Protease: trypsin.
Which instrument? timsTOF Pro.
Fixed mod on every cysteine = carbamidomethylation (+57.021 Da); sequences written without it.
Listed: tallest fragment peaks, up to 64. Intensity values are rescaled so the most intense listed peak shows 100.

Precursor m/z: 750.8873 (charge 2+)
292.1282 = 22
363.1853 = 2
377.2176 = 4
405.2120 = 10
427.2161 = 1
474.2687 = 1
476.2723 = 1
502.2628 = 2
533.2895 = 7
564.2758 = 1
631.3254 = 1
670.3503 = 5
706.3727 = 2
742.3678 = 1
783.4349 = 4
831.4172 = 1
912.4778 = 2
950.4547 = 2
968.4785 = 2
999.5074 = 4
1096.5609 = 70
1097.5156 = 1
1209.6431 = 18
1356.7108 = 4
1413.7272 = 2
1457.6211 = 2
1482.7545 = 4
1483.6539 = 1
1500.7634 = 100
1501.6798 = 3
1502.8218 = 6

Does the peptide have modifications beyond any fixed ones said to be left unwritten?
No modifications to list.

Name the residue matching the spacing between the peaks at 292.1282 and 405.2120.
The peaks are 113.0838 apart, matching leucine or isoleucine (L/I) with residue mass 113.0841.

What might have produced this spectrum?
SGFLPSELHGLTDK
Est. probability: 0.99

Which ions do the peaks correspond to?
{"y3": 363.1853, "y4": 476.2723, "y5": 533.2895, "y6": 670.3503, "y7": 783.4349, "y8": 912.4778, "y9": 999.5074, "y10": 1096.5609, "y11": 1209.6431, "y12": 1356.7108, "y13": 1413.7272, "b3": 292.1282, "b4": 405.2120, "b5": 502.2628, "b8": 831.4172, "b9": 968.4785, "a4": 377.2176, "a5": 474.2687, "parent-NH3++": 742.3678, "parent": 1500.7634, "internal LPSE": 427.2161, "internal PSELH": 564.2758}

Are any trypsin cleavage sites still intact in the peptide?
Zero.

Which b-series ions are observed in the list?
b3, b4, b5, b8 and b9.

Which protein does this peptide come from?
Alanine racemase (Amuc_1850, B2UN53), residues 138 to 151.